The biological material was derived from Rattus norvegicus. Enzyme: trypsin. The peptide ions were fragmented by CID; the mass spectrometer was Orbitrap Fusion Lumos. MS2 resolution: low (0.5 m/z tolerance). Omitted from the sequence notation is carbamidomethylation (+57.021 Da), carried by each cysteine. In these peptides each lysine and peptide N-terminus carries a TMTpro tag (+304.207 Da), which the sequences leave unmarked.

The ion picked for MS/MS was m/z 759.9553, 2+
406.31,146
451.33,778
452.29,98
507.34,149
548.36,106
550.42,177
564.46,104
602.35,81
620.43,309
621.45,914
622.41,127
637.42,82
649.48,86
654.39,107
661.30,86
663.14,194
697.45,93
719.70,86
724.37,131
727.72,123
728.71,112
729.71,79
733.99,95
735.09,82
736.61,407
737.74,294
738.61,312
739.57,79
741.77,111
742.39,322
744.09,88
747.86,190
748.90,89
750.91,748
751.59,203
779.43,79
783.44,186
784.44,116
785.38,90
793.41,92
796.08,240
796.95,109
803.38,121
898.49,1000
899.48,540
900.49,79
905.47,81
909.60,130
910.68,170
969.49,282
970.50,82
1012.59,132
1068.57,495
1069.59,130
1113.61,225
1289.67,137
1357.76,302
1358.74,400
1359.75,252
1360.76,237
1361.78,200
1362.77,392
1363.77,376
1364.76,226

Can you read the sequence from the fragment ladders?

In neutral form, the 2+ precursor at m/z 759.9553 has a mass of 1517.896 Da.

Series: y; read from: C-terminus; start: water plus a proton (19.018):
y1 451.33: +432.31 = K(+304.21)
y2 550.42: +99.09 = V
y3 621.45: +71.03 = A
y4 736.61: +115.16 = D
y5 899.48: +162.87 = Y
y6 1012.59: +113.11 = L/I
y7 1113.61: +101.02 = T
Subtract the last y ion from the whole peptide (MH+): 405.29 = T with the terminal +304.21

The b ladder begins at 1.007 (a proton) and is read from the N-terminus:
b1 406.31: +405.30 = T with the terminal +304.21
b2 507.34: +101.03 = T
b3 620.43: +113.09 = L/I
b4 783.44: +163.01 = Y
b5 898.49: +115.05 = D
b6 969.49: +71.00 = A
b7 1068.57: +99.08 = V
Remainder from the last b ion to MH+ minus water: 432.32 = K(+304.21)

Answer: the peptide is TTLYDAVK, with calculated mass 1517.895 Da. Caveat: nothing in these steps tells L from I.

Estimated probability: 99%
Fragment assignments:
406.31	b1
451.33	y1
452.29	y1+i
507.34	b2
550.42	y2
602.35	b3-H2O
620.43	b3
621.45	y3
622.41	y3+i
736.61	y4
750.91	precursor-H2O²⁺
783.44	b4
784.44	b4+i
898.49	b5
899.48	y5
900.49	y5+i
969.49	b6
970.50	b6+i
1012.59	y6
1068.57	b7
1069.59	b7+i
1113.61	y7